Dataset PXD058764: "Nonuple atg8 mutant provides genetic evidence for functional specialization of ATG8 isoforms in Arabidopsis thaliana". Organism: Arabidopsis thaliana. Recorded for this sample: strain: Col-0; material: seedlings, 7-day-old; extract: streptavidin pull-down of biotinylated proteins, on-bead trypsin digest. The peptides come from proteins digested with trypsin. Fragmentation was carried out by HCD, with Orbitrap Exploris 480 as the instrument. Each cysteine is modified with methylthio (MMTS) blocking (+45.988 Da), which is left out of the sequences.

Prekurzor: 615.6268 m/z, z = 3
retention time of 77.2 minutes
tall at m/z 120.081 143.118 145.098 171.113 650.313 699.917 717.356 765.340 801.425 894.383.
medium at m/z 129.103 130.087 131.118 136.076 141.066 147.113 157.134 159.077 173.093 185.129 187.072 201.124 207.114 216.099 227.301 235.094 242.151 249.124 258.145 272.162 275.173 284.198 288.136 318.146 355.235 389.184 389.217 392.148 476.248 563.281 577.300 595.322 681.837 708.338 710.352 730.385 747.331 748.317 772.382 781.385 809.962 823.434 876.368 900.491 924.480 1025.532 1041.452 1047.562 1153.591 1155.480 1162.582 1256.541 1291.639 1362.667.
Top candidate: AVIASFTNFEDSSSNQK
Chance of being right: 99%
Modifications: none | Monoisotopic mass: 1843.8588 Da | Error: -0.1 ppm | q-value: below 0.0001 | Residues whose order the peaks leave open: A1-V2, S5-F6, T7-N8
Identified fragments:
120.081 → imm(F)
143.118 → a2
765.340 → y7
171.113 → b2
894.383 → y8
650.313 → y6
563.281 → y5
476.248 → y4
284.198 → b3
1041.452 → y9
876.368 → y8-H2O
185.129 → int IA
129.103 → y1-H2O
157.134 → int IA-CO
159.077 → int AS
147.113 → y1
1256.541 → y11
141.066 → int AS-H2O
389.217 → y3
272.162 → int IAS
216.099 → int TN
747.331 → y7-H2O
258.145 → y2-NH3
249.124 → int FT
748.317 → y7-NH3
355.235 → b4
130.087 → y1-NH3
392.148 → int FED
275.173 → y2